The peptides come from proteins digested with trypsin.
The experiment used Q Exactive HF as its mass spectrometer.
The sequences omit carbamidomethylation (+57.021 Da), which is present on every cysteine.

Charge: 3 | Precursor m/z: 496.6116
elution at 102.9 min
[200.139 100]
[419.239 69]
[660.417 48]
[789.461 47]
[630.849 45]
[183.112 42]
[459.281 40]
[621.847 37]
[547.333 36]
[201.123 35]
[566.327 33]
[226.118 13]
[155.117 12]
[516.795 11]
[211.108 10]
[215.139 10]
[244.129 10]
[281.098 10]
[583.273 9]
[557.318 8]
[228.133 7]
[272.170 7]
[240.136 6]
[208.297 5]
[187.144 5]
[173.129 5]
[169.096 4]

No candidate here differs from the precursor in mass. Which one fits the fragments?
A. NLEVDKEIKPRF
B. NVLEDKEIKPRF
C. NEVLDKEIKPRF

It's A: NLEVDKEIKPRF.

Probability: 99%
Assignments: a2 (200.14), b2-NH3 (211.11), b2 (228.13), internal DK (244.13), y3 (419.24), y7^2+ (459.28), y8^2+ (516.80), y4 (547.33), y9-H2O^2+ (557.32), y9^2+ (566.33), y10-H2O^2+ (621.85), y10^2+ (630.85), y5 (660.42), y6 (789.46)